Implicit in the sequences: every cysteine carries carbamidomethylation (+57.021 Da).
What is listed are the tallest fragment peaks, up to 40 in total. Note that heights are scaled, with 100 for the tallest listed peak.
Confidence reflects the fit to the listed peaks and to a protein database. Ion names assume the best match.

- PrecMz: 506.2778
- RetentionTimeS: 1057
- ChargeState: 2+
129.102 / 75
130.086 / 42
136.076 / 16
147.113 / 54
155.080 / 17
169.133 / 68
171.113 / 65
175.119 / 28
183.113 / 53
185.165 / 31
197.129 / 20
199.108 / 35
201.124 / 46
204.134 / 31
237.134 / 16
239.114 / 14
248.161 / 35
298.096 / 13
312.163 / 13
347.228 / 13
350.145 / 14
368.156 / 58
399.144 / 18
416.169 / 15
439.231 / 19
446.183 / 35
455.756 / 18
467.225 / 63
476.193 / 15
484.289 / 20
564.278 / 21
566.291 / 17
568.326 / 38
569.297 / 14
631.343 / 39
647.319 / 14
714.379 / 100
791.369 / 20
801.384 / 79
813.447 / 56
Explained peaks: 714.38 (y6), 129.10 (y1-H2O), 171.11 (a2), 467.23 (internal-VSE(+14.02)H), 368.16 (internal-SE(+14.02)H), 813.45 (y7), 147.11 (y1), 130.09 (y1-NH3), 248.16 (y2), 199.11 (b2), 564.28 (internal-PVSE(+14.02)H), 484.29 (y4), 455.76 (y8^2), 647.32 (b6-H2O), 350.15 (internal-SE(+14.02)H-H2O), 347.23 (y3)
Candidate sequences:
1. TPVSE(+14.02)HVTK (prob. 90%)
Mods: methylation on E5; Intensity explained: 50%; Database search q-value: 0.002; Protein: Albumin (Alb, P07724); Residues: 491-499; Species: Mus musculus; Precursor neutral mass: 1010.541 Da

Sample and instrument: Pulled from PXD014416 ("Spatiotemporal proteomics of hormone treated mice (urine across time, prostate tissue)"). Organism(s): Mus musculus. Experimental condition: material: prostate; treatment: untreated; time: 8 weeks. Digest: trypsin. Instrument used: Q Exactive. Fragmentation used: HCD.